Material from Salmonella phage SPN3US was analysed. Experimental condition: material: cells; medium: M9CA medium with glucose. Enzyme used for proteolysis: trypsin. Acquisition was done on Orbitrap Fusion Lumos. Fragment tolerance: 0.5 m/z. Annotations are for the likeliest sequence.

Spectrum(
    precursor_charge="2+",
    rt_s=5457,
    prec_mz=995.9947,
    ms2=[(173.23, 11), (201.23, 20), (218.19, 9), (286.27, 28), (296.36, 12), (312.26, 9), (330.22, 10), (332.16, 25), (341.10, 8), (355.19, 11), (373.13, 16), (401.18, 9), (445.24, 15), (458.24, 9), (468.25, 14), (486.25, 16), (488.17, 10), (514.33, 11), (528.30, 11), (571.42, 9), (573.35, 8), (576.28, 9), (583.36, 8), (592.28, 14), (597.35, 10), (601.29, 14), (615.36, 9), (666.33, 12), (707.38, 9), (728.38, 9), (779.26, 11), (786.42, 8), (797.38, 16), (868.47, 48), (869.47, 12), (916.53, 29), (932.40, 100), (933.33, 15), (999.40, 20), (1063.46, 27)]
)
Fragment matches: 218.19 -> y2 +AK, 332.16 -> y3 +N, 445.24 -> y4 +I, 592.28 -> y5 +M(+15.99), 707.38 -> y6 +D, 932.40 -> y8 +PQ, 1063.46 -> y9 +M, 201.23 -> b2 +LS, 486.25 -> b5 +LGD, 468.25 -> b5-H2O, 797.38 -> b8-H2O, 173.23 -> a2, 286.27 -> a3, 458.24 -> a5, 571.42 -> a6, 933.33 -> y8 isotope
ID: LSLGDLDTLMPQDM(+15.99)INAK - 0.80; LSLGDLDTLM(+15.99)PQDMINAK - 0.20
Observed mass: 1989.975 Da